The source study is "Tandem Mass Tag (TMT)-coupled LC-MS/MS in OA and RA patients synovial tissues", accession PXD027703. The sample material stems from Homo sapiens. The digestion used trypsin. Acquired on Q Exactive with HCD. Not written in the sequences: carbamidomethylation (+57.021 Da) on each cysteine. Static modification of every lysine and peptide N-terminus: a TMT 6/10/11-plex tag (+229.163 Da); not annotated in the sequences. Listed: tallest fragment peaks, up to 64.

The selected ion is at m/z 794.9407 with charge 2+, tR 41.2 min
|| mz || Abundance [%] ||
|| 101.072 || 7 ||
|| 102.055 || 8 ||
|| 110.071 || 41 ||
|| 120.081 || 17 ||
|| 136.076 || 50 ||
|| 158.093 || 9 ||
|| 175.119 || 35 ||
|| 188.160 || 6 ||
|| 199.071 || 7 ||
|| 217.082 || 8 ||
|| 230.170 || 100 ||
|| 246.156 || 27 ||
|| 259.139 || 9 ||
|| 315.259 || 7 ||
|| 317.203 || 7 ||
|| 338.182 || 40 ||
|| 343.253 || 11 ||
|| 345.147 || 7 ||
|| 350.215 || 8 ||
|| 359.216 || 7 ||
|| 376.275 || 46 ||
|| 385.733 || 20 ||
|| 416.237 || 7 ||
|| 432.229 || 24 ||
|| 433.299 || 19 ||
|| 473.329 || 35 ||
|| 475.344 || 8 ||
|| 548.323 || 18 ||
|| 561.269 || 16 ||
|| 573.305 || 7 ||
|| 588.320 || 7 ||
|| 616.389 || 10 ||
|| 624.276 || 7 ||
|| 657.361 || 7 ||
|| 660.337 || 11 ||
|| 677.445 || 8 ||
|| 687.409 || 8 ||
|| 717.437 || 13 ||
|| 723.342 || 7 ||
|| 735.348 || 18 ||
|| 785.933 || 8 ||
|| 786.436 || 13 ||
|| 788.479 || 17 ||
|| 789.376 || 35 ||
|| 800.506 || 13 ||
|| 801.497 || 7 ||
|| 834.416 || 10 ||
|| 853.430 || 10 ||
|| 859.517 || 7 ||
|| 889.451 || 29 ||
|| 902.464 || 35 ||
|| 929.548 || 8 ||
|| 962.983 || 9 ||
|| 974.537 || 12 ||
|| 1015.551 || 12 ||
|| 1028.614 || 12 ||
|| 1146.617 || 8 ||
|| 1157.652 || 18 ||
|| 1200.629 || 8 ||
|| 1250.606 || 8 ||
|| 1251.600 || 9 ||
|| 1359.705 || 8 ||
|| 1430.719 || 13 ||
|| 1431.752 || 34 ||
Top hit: SDEVEIIQGLTR
Estimated probability: 99%
Lower-ranked matches: -
PTMs: only the fixed ones
Elemental formula: C65[13C]4H118N17[15N]O24
Error: -0.2 ppm
Cleavages seen: 9 of 11
From protein: Collagen alpha-1(VI) chain (COL6A1, P12109)
Location: 94-105
Observed mass: 1587.867 Da
Peptide ends: one end was not made by the enzyme
Order taken from the database: Q8-G9, L10-T11
Interpreted peaks: Q immonium = 101.072, E immonium = 102.055, y1-NH3+ = 158.093, y1+ = 175.119, whole tag = 230.170, y2-NH3+ = 259.139, b1+ = 317.203, b2+ = 432.229, b3+ = 561.269, b4+ = 660.337, y6+ = 687.409, p-H2O++ = 785.933, p-NH3++ = 786.436, b5+ = 789.376, y7+ = 800.506, b6+ = 902.464, y8+ = 929.548, b7+ = 1015.551, y9+ = 1028.614, y10+ = 1157.652, b9+ = 1200.629